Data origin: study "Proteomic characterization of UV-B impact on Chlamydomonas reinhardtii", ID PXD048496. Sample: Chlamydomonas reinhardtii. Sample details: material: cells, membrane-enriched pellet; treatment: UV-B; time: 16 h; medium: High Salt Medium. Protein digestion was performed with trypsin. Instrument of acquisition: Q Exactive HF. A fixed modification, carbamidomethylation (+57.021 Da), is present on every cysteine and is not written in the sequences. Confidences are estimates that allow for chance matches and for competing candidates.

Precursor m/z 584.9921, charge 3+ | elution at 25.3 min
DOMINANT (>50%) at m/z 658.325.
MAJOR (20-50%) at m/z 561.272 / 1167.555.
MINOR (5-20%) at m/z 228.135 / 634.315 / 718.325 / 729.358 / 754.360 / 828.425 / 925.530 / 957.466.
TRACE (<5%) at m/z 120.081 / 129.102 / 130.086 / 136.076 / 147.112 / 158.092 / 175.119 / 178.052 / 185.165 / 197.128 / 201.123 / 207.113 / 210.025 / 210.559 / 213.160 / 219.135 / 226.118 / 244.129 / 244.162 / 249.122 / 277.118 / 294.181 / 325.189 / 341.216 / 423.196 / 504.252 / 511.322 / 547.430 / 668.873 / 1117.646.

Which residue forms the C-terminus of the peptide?
R, that is, arginine.

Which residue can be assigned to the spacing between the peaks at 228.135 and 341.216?
Delta = 113.081; match: leucine or isoleucine (L/I) (residue mass 113.084).

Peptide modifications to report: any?
No, nothing to report.

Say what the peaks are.
175.119 → y1
504.252 → y6
561.272 → y7
658.325 → y8
729.358 → y9
828.425 → y10
957.466 → y11
228.135 → b2
341.216 → b3
925.530 → b8
158.092 → y1-NH3
185.165 → int IV-CO
213.160 → int IV
226.118 → int APG
244.129 → int DK

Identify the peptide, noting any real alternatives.
VQIVDKLEVAPGGGAGSR, probability 99%